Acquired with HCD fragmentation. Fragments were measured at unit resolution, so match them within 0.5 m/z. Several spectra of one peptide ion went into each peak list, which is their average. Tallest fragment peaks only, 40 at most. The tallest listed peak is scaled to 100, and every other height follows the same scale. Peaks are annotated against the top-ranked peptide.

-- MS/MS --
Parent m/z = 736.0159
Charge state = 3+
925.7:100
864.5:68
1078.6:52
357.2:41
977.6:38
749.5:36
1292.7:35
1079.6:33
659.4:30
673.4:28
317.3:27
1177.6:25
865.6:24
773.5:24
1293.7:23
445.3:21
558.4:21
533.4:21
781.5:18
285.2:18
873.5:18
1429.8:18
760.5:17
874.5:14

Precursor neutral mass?
A neutral mass of 2205.026 Da follows from (m/z − 1.00728) × 3.

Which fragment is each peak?
317.3 y3
357.2 b4
533.4 y5
749.5 y7
864.5 y8
865.6 y8+i
925.7 y16^2
977.6 y9
1078.6 y10
1079.6 y10+i
1177.6 y11
1292.7 y12
1293.7 y12+i
1429.8 y13

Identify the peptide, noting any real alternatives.
1. DGALIC[Carbamidomethyl]FHDVTLDDTTDVAK (prob. 99%)

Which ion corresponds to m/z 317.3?
At m/z 317.3: y3, corresponding to the last 3 residues (VAK), charge 1+.

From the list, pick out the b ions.
b4.

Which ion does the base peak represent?
Assignment for m/z 925.7: y16^2, i.e. the last 16 residues (ICFHDVTLDDTTDVAK), charge 2+.